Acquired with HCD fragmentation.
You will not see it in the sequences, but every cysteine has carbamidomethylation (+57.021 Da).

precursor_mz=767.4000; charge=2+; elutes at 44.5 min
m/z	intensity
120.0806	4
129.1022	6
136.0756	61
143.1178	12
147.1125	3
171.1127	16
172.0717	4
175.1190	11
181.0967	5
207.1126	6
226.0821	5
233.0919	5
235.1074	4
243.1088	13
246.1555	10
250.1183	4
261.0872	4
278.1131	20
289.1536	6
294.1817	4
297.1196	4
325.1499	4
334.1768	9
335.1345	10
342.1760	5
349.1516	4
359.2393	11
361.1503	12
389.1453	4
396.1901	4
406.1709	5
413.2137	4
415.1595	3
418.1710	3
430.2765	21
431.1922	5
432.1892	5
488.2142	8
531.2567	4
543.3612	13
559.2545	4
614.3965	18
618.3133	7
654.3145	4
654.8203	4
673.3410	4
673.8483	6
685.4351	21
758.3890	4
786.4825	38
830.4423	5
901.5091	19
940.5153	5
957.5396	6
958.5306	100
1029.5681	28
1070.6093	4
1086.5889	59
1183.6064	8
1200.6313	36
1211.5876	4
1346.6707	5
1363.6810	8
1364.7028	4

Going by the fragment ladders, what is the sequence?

The precursor ion (m/z 767.4000, charge 2+) has a neutral mass of 1532.785 Da.

y series, read from the C-terminus, starting from water plus a proton (19.018):
y1 175.1190: +156.1012 = R
y2 246.1555: +71.0365 = A
y3 359.2393: +113.0838 = L/I
y4 430.2765: +71.0372 = A
y5 543.3612: +113.0847 = L/I
y6 614.3965: +71.0353 = A
y7 685.4351: +71.0386 = A
y8 786.4825: +101.0474 = T
y9 901.5091: +115.0266 = D
y10 958.5306: +57.0215 = G
y11 1029.5681: +71.0375 = A
y12 1086.5889: +57.0208 = G
y13 1200.6313: +114.0424 = N
Subtracting the last y ion from MH+: 333.16 = perhaps F + W (order unknown)

Here is the b series, read from the N-terminus and starting from a proton (1.007):
b2 171.1127: +170.1054 = perhaps A + V, or G + L/I (order unknown)
b3 334.1768: +163.0641 = Y

From these steps alone: (170.1054 Da)YNGAGDTAALALAR. Each L may be isoleucine.

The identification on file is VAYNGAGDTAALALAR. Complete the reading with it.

- VA: calculated 170.106, observed 170.1054
Whole peptide: calculated 1532.795 Da, measured 1532.785.

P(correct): 99%
Fragment matches: y10 = 958.5306 | Imm-Y = 136.0756 | y12 = 1086.5889 | y8 = 786.4825 | y13 = 1200.6313 | y11 = 1029.5681 | y7 = 685.4351 | y4 = 430.2765 | internal-YN = 278.1131 | y9 = 901.5091 | y6 = 614.3965 | b2 = 171.1127 | internal-NGA = 243.1088 | y5 = 543.3612 | a2 = 143.1178 | y3 = 359.2393 | y1 = 175.1190 | internal-YNG = 335.1345 | y2 = 246.1555 | b3 = 334.1768 | b5-NH3 = 488.2142 | y13-NH3 = 1183.6064 | y14-H2O²⁺ 13C = 673.8483 | internal-AY-CO = 207.1126 | y14-NH3 = 1346.6707 | y10-H2O = 940.5153 | b4-NH3 = 431.1922 | internal-AYNG = 406.1709 | internal-NG = 172.0717 | y14-H2O²⁺ = 673.3410 | b6-NH3 = 559.2545 | internal-YN-CO = 250.1183 | internal-AYN = 349.1516 | internal-AY = 235.1074